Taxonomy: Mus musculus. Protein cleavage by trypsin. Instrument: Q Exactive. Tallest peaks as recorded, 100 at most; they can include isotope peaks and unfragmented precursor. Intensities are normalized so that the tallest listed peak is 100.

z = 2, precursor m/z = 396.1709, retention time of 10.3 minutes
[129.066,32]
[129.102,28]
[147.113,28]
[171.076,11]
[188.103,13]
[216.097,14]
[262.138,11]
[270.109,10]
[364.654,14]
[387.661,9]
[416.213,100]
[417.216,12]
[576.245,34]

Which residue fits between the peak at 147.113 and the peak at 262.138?
Peak-to-peak difference 115.025; matches aspartate (D), residue mass 115.027.

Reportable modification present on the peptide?
Yes; carbamidomethylation on C3.

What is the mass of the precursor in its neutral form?
790.327 Da, from (m/z − 1.00728) × 2.

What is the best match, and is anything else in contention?
NTC(+57.02)PGDK
ID confidence: firm, 99%

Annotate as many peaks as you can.
129.10 y1-H2O | 147.11 y1 | 188.10 a2 | 216.10 b2 | 262.14 y2 | 270.11 internal PGD | 387.66 precursor-NH3^2 | 416.21 y4 | 417.22 y4 13C | 576.25 y5